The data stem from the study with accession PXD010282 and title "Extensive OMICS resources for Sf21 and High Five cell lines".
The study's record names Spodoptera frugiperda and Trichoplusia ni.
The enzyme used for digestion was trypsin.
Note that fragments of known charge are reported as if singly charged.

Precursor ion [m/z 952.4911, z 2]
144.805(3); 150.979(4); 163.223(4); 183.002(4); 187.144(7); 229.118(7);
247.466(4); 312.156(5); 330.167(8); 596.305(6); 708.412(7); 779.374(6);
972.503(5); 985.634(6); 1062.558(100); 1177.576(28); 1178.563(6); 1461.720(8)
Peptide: VETLGNLDPAGEFVVSTR - 0.90
Calculated monoisotopic mass: 1902.9687 Da | Intensity explained: 80% | Bonds covered: 6 of 17 | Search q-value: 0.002 | Neutral mass: 1902.968 Da | Cleavage: one end was not made by the enzyme | Order taken from the database: V1-E2, G5-L7, P9-E12, F13-R18
Assigned peaks:
144.805(3) (?); 150.979(4) (?); 163.223(4) (?); 183.002(4) (?); 187.144(7) (?); 229.118(7) (b2);
247.466(4) (?); 312.156(5) (b3-H2O); 330.167(8) (b3); 596.305(6) (b6-H2O); 708.412(7) (y6); 779.374(6) (?);
972.503(5) (?); 985.634(6) (?); 1062.558(100) (y10); 1177.576(28) (y11); 1178.563(6) (b12-H2O); 1461.720(8) (y14)